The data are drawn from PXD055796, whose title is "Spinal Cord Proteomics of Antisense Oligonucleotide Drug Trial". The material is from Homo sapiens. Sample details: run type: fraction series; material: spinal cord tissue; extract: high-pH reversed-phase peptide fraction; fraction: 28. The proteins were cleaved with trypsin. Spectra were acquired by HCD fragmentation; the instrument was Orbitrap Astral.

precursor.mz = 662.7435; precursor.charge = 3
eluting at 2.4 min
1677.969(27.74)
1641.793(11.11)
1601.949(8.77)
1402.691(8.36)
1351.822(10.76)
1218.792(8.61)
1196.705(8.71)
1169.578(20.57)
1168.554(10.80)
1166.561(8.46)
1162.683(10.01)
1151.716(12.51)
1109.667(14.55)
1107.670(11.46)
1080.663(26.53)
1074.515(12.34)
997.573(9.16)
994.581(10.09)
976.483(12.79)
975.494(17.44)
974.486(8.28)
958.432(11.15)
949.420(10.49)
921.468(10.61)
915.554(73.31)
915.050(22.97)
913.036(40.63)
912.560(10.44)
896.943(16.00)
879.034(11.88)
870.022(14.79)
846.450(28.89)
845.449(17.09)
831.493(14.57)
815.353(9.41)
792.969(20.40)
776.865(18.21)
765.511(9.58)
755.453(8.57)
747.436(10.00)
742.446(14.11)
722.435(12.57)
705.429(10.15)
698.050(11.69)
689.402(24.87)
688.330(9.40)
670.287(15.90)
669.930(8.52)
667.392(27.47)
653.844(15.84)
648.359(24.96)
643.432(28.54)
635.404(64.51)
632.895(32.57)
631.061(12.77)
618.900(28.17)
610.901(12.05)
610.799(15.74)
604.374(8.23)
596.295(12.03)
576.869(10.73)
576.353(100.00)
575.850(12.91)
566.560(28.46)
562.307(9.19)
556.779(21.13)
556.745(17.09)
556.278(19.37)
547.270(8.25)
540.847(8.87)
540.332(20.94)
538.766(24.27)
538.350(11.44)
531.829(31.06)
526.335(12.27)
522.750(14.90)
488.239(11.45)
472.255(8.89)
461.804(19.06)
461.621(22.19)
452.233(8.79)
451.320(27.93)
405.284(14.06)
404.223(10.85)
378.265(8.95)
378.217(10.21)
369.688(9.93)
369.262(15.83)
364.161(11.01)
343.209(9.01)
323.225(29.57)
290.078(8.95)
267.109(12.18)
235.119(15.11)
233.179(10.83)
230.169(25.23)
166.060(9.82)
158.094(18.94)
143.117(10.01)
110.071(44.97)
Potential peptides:
- [+304.2071]-K[+304.2071]AGGSAALSPSK[+304.2071], probability 99%
Intensity explained: 21%
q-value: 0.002
Taxon: Homo sapiens
Neutral mass: 1985.209 Da
Order not shown by the fragments: A2-G4, S5-A6
What each peak is: 451.32 is y1+ +K[+304.2071]; 538.35 is y2+ +S; 635.40 is y3+ +P; 722.44 is y4+ +S; 369.26 is b1++ +[+304.2071]-K[+304.2071]; 461.80 is b4++ +AGG; 1080.66 is b6+ +SA; 1151.72 is b7+ +A; 576.35 is b7++; 632.90 is b8++ +L; 1351.82 is b9+ +S; 531.83 is b6-H2O++